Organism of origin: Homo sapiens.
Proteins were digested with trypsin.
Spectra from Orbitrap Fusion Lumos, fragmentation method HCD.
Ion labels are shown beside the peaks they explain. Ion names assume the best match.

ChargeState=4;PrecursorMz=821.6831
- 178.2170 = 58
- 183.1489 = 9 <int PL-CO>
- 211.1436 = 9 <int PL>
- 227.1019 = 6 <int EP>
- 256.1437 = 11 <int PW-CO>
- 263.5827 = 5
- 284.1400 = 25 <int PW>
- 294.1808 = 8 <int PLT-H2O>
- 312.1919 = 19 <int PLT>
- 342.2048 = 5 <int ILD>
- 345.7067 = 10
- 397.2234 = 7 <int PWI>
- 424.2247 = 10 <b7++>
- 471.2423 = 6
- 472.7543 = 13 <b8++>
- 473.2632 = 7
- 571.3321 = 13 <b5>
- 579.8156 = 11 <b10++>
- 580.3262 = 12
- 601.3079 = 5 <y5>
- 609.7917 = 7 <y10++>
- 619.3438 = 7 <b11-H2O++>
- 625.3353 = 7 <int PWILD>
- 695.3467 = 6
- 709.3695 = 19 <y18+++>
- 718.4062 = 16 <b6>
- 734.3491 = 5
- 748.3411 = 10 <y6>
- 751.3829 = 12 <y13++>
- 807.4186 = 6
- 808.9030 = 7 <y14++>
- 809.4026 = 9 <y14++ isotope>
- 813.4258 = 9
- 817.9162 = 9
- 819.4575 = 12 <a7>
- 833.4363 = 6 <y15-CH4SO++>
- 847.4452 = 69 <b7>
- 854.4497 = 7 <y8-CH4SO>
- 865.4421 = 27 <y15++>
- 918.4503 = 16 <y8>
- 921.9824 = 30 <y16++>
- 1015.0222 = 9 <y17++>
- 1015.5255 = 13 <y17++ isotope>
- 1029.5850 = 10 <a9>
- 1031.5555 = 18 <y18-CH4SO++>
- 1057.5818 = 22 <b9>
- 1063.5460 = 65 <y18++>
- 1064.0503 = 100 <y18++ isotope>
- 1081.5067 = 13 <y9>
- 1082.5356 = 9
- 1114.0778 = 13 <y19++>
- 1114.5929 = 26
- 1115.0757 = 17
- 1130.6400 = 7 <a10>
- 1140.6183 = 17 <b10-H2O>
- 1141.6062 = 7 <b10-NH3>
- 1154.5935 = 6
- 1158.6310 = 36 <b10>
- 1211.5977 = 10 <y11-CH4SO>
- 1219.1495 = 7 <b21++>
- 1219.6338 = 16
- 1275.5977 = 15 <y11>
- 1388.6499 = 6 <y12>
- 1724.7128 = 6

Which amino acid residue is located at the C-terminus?
Arginine (R).

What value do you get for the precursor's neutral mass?
3282.703 Da, calculated as (m/z − 1.00728) × 4.

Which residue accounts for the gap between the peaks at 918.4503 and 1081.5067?
The interval measures 163.0564 and matches tyrosine (Y), residue mass 163.0633.

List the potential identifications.
IRFPGFEPLTPWILDLLGHYAVM[Oxidation]NNPTR [confident]

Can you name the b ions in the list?
b5, b6, b7, b8, b9, b10 and b21.

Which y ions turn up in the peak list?
y5, y6, y8, y9, y10, y11, y12, y13, y14, y15, y16, y17, y18 and y19.

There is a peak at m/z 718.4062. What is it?
mz=718.4062; ion=b6; description=the first 6 residues (IRFPGF), charge 1+